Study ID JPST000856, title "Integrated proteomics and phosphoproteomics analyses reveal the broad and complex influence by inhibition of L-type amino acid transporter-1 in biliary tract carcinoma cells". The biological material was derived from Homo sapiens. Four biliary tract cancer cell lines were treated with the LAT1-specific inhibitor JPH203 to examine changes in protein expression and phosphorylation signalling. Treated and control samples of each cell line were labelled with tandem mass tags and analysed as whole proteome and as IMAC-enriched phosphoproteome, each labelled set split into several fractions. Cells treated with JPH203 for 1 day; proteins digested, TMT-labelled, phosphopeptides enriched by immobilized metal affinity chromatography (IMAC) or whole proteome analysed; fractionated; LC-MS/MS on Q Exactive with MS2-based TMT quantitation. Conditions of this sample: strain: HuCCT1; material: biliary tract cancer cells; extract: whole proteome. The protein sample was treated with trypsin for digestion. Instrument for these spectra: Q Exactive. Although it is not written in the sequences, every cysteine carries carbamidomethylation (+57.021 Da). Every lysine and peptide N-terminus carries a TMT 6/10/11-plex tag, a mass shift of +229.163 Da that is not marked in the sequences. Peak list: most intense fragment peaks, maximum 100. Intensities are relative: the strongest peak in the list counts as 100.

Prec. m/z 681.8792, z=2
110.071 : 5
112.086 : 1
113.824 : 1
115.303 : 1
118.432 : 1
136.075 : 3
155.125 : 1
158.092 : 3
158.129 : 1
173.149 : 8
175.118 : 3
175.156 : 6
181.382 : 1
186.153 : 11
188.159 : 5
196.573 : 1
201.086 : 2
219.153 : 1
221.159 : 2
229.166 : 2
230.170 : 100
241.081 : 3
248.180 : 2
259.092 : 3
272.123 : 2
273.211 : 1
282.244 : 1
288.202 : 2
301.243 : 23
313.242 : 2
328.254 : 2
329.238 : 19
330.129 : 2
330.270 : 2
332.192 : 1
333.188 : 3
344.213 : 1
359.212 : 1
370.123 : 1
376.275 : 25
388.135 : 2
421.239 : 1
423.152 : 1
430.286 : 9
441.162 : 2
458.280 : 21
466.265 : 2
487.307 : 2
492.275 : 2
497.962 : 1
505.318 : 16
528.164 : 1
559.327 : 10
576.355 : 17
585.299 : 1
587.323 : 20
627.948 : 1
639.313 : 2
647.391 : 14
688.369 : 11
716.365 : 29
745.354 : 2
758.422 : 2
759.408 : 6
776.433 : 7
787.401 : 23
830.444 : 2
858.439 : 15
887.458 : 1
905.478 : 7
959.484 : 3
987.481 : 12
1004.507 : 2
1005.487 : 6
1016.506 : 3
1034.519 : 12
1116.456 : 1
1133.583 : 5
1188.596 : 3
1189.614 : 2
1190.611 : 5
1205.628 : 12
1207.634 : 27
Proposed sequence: VEEEAAQ[Deamidated]K
Conf.: near certain, 99%
Precursor mass error: -0.4 ppm
Backbone bonds with an ion: 7 of 7
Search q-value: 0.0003
Organism: Homo sapiens
What each peak is:
376.275 y1
505.318 y2
576.355 y3
647.391 y4
776.433 y5
905.478 y6
1034.519 y7
329.238 b1
458.280 b2
587.323 b3
716.365 b4
787.401 b5
858.439 b6
987.481 b7
487.307 y2-18
758.422 y5-18
759.408 y5-17
887.458 y6-18
1016.506 y7-18
301.243 a1
430.286 a2
559.327 a3
688.369 a4
830.444 a6
959.484 a7
201.086 internal-EA
241.081 internal-EE-18
259.092 internal-EE
272.123 internal-EAA
330.129 internal-EEA
370.123 internal-EEE-18
388.135 internal-EEE
230.170 whole tag